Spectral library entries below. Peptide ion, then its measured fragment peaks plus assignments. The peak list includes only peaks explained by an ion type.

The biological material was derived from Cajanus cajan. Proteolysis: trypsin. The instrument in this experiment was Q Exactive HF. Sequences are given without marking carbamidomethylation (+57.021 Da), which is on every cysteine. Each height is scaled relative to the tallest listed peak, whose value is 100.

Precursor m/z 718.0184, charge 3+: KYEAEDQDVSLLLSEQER
136.076 11 Y immonium
175.119 26 y(1)
432.220 16 y(3)
561.263 21 y(4)
648.295 100 y(5)
736.317 16 b(6)
761.379 83 y(6)
874.464 45 y(7)
979.404 33 b(8)
987.549 13 y(8)
1074.576 32 y(9)
1147.489 29 b(10)-H2O
1165.503 13 b(10)
1278.589 16 b(11)
Match confidence: 99%

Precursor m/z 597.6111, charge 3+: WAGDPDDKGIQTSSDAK
130.087 16 y(1)-NH3
147.113 25 y(1)
159.092 100 W immonium
200.140 19 y(2)-H2O
213.087 23 internal DP
218.150 64 y(2)
230.129 37 a(2)
258.124 19 b(2)
328.114 35 internal DPD
420.210 9 y(4)
456.209 21 internal PDDK
507.242 20 y(5)
513.231 7 internal PDDKG
575.292 8 y(11)++
608.286 27 y(6)
626.317 6 internal PDDKGI
672.328 6 y(13)-H2O++
681.333 52 y(13)++
718.338 8 y(7)-H2O
719.326 8 y(7)-NH3
736.346 19 y(7)
802.875 8 y(16)++
906.451 64 y(9)
1034.544 8 y(10)
Match confidence: 99%

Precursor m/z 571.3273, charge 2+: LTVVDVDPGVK
130.086 6 y(1)-NH3
147.113 7 y(1)
155.082 10 internal PG
173.129 9 internal TV-CO
187.144 13 a(2)
197.129 22 b(2)-H2O
201.123 6 internal TV
215.139 15 b(2)
254.150 11 internal PGV
296.197 14 b(3)-H2O
303.202 5 y(3)
400.255 100 y(4)
614.352 8 y(6)
729.376 33 y(7)
828.447 22 y(8)
927.517 11 y(9)
Match confidence: 99%

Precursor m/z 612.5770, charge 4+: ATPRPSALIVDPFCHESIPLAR
145.097 21 a(2)
173.092 9 b(2)
173.129 15 internal SI-CO
175.119 29 y(1)
201.123 18 internal SI
217.134 21 internal PF-CO
245.128 18 internal PF
405.159 8 internal PFC
456.292 58 y(4)
509.281 7 internal PRPSA
541.774 21 y(9)++
622.369 26 internal PRPSAL
653.373 8 a(7)
656.408 44 y(6)
663.834 100 y(11)++
681.367 38 b(7)
721.348 16 y(12)++
766.457 36 a(8)
770.879 8 y(13)++
785.445 36 y(7)
794.451 81 b(8)
879.541 20 a(9)
907.536 28 b(9)
922.512 51 y(8)
1082.541 35 y(9)
1229.610 8 y(10)
1326.655 8 y(11)
Match confidence: 99%

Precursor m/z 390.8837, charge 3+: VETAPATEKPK
141.102 44 internal AP-CO
145.097 50 internal TA-CO
169.097 38 internal AP
173.093 17 internal TA
201.124 90 a(2)
213.087 33 internal ET-H2O
226.155 34 y(2)-H2O
229.118 31 b(2)
231.097 11 internal ET
240.135 30 internal APA
244.166 64 y(2)
270.145 18 internal TAP
312.155 14 b(3)-H2O
330.166 10 b(3)
341.181 13 internal TAPA
359.193 14 internal TEK
372.260 31 y(3)
376.719 63 y(7)-H2O++
383.193 15 b(4)-H2O
385.724 100 y(7)++
399.188 29 internal ETAP
501.305 17 y(4)
527.283 35 y(10)-H2O++
602.352 87 y(5)
655.378 28 y(6)-H2O
673.388 83 y(6)
752.432 19 y(7)-H2O
770.442 89 y(7)
841.475 11 y(8)
Match confidence: 99%